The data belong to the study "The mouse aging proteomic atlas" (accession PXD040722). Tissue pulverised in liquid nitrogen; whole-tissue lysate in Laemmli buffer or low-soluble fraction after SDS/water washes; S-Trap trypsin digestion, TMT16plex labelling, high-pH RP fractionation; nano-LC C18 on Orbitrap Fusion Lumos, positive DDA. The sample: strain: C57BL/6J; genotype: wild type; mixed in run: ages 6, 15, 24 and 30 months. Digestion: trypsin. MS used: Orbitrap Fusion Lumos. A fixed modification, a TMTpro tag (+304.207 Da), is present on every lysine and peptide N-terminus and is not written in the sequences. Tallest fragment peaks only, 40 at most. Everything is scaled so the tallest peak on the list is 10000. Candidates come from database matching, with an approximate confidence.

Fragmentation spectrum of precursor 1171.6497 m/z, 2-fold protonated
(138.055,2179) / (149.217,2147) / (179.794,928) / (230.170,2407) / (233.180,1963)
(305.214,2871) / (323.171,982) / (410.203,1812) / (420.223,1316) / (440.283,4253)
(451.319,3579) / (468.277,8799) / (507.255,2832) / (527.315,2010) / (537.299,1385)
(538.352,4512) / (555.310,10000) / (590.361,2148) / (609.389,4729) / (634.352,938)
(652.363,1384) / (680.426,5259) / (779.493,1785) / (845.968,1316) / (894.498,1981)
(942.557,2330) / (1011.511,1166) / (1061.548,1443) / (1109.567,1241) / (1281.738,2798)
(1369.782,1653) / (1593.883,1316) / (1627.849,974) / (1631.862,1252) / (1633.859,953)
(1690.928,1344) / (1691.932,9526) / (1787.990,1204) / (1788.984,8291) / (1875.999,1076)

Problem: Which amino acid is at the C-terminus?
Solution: The residue is lysine (K).

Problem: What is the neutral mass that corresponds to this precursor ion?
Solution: 2341.285 Da, which is the difference m/z − 1.00728 multiplied by 2.

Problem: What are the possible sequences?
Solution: YSPPPQSPELYVAASK - 0.99

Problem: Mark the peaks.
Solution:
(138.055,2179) unknown / (149.217,2147) unknown / (179.794,928) unknown / (230.170,2407) unknown / (233.180,1963) unknown
(305.214,2871) tag ion / (323.171,982) internal PPQ / (410.203,1812) internal PPQS / (420.223,1316) internal PPPQ / (440.283,4253) a1
(451.319,3579) y1 / (468.277,8799) b1 / (507.255,2832) internal PPPQS / (527.315,2010) a2 / (537.299,1385) b2-H2O
(538.352,4512) y2 / (555.310,10000) b2 / (590.361,2148) unknown / (609.389,4729) y3 / (634.352,938) b3-H2O
(652.363,1384) b3 / (680.426,5259) y4 / (779.493,1785) y5 / (845.968,1316) y13^2 / (894.498,1981) y14^2
(942.557,2330) y6 / (1011.511,1166) unknown / (1061.548,1443) b7 / (1109.567,1241) unknown / (1281.738,2798) y9
(1369.782,1653) unknown / (1593.883,1316) y12 / (1627.849,974) unknown / (1631.862,1252) unknown / (1633.859,953) unknown
(1690.928,1344) y13 / (1691.932,9526) unknown / (1787.990,1204) y14 / (1788.984,8291) unknown / (1875.999,1076) unknown

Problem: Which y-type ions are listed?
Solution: y1, y2, y3, y4, y5, y6, y9, y12, y13 and y14.